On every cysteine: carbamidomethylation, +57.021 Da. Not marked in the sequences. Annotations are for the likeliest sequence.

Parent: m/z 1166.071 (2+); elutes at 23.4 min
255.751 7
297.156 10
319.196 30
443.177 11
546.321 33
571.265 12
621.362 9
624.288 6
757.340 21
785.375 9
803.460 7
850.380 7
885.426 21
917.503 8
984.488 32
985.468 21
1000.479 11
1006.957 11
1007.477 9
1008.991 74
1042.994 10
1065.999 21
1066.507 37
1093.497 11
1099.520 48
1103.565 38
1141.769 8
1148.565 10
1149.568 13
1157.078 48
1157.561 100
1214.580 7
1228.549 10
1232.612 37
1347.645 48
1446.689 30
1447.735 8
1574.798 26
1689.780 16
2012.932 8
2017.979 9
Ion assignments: b3-H2O = 297.156; y3 = 319.196; internal PTED = 443.177; y5 = 546.321; b6-H2O = 624.288; b7 = 757.340; y7 = 803.460; b8 = 885.426; y8 = 917.503; b9 = 984.488; y18-NH3 2+ = 1000.479; b18 2+ = 1006.957; y18 2+ = 1008.991; y19 2+ = 1065.999; y19 2+ isotope = 1066.507; b10 = 1099.520; y10 = 1103.565; precursor-H2O 2+ = 1157.078; precursor-NH3 2+ = 1157.561; y11-H2O = 1214.580; b11 = 1228.549; y11 = 1232.612; y12 = 1347.645; y13 = 1446.689; y14 = 1574.798; b18 = 2012.932
Top hit: VTNPTEDKVDEGENKENIATK - 99%
PTMs: none | Molecular formula: C96H159N27O40 | Explained intensity: 82% | Bonds covered: 11 of 20 | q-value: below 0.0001 | Taxon: Nasonia vitripennis | Neutral mass: 2330.127 Da | Stretches of unproven order: V1-T2, P4-D7, G12-E13, K15-E16, N17-I18, A19-K21

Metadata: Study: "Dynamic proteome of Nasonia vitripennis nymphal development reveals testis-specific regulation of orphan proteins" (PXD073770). Source organism: Nasonia vitripennis. Protein digestion was performed with trypsin. Run on Q Exactive HF.